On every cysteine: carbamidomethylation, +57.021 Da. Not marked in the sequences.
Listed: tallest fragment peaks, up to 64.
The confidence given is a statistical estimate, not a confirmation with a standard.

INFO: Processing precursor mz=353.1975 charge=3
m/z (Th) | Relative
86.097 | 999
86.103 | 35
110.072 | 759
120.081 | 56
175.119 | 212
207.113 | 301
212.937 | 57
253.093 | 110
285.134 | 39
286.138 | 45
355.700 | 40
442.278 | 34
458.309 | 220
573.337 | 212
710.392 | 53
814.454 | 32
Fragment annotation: y1 +R (175.119), y4 +GLI (458.309), y5 +D (573.337), y6 +H (710.392), y6(2+) (355.700), internal HD (253.093), internal FH (285.134), internal DGL (286.138), Imm-L/I (86.097), Imm-H (110.072), Imm-F (120.081)
Assignment: LSFHDGLIR, probability 0.99
Modified residues: none | Elemental formula: C48H76N14O13 | Theoretical neutral mass: 1056.5716 Da | Mass error: -0.9 ppm | Share of listed intensity explained: 86% | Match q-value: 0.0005 | Residues the ladder does not order: L1-F3, G6-I8

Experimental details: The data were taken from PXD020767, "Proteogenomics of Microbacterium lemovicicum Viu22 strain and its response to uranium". This sample is of Microbacterium sp. LEw-1055 origin. The enzyme used for digestion was trypsin. Instrument = Q Exactive HF.